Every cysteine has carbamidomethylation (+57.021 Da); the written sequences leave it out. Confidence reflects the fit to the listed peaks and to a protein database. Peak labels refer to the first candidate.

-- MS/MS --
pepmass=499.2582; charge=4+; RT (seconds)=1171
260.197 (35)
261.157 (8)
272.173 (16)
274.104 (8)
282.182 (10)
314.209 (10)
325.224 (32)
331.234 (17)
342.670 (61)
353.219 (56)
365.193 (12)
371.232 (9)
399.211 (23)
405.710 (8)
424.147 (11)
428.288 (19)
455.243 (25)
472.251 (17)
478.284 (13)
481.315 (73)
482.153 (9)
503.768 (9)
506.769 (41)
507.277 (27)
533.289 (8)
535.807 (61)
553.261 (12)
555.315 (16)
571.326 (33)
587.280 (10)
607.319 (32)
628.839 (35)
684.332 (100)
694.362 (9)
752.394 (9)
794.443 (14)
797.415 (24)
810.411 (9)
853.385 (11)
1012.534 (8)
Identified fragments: 365.193 -> b4 | 535.807 -> y11 2+ | 571.326 -> y12 2+ | 607.319 -> b6 | 628.839 -> y13 2+ | 694.362 -> y14 2+ | 853.385 -> b8
Rank 1: HVGALEMDAGGGRPVSVSVR (confidence 90%)
Elemental formula: C83H140N28O27S
Precursor mass error: -6.3 ppm
Matched intensity: 20%
Organism: Myxococcus xanthus
Precursor neutral mass: 1993.004 Da
Order not fixed by the main ion series: H1-A4, L5-E6, G10-R20

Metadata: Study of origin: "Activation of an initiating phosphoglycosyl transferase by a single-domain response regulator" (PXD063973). Species of origin: Myxococcus xanthus DK 1622. Experimental condition: strain: DK1622 background; material: cells. Digestion of the proteins employed trypsin. Spectra were recorded on Orbitrap Exploris 480 using HCD fragmentation.